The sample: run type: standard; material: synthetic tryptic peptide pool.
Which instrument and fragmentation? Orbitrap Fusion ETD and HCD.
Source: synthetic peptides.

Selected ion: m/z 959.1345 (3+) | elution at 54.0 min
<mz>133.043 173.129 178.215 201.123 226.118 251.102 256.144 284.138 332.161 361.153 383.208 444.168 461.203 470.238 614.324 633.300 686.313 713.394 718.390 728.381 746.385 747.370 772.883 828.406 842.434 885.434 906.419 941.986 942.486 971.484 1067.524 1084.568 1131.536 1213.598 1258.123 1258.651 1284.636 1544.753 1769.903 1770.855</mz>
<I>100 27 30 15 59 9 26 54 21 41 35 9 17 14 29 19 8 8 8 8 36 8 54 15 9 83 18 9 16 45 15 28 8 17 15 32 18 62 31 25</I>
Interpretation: SLC(cam)PWVSYLPQPYAELEEVSSHVGK, 99%
Modified residues: carbamidomethylation on C3 | Formula: C131H195N31O40S | Share of listed intensity explained: 84% | Cleavages seen: 12 of 24 | Precursor neutral mass: 2874.382 Da | Stretches of unproven order: S1-L2, P4-Y8, P10-Q11, P12-Y13, S20-K25
Explained peaks: 133.043 immonium C(cam); 173.129 a(2); 201.123 b(2); 226.118 internal PQ; 251.102 internal SY; 256.144 internal PW-CO; 284.138 internal PW; 332.161 internal PYA; 361.153 b(3); 383.208 internal PWV; 444.168 internal C(cam)PW; 461.203 internal PYAE; 470.238 internal PWVS; 614.324 y(6); 633.300 internal PWVSY; 686.313 internal PQPYAE; 713.394 y(7); 746.385 internal PWVSYL; 772.883 y(14)++; 828.406 y(15)-NH3++; 842.434 y(8); 885.434 y(16)++; 941.986 y(17)++; 942.486 y(17)++ iso1; 971.484 y(9); 1067.524 y(10)-NH3; 1084.568 y(10); 1213.598 y(11); 1258.123 y(22)++; 1284.636 y(12); 1544.753 y(14)